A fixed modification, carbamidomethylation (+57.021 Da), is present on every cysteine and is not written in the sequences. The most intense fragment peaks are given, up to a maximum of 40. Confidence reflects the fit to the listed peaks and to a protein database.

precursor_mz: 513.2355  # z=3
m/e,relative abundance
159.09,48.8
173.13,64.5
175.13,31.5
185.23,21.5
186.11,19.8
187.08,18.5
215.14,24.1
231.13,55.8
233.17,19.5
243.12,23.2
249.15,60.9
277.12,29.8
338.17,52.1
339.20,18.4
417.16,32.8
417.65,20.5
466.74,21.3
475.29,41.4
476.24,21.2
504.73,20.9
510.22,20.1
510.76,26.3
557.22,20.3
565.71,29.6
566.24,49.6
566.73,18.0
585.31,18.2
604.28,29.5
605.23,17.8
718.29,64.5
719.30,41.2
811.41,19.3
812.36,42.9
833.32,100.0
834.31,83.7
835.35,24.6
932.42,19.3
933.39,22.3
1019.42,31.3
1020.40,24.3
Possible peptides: {"EFIESVDNEHYR": 0.99}
Mods: none
Elemental formula: C67H96N18O24
Calculated monoisotopic mass: 1536.6845 Da
Intensity explained: 44%
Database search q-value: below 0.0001
Order not fixed by the main ion series: E1-F2, I3-E4
Peak identities:
175.13,y1+ +R
338.17,y2+ +Y
475.29,y3+ +H
604.28,y4+ +E
718.29,y5+ +N
833.32,y6+ +D
417.16,y6++
932.42,y7+ +V
466.74,y7++
1019.42,y8+ +S
510.22,y8++
277.12,b2+ +EF
565.71,y9-H2O++
249.15,a2+
1020.40,y8+ 13C

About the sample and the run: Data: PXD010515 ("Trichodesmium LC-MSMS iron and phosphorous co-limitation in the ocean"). Source organism: Trichodesmium erythraeum IMS101. Sample details: strain: IMS101. Proteins were proteolysed with trypsin. The experiment used Orbitrap Fusion as its mass spectrometer. Fragment tolerance: 0.5 m/z.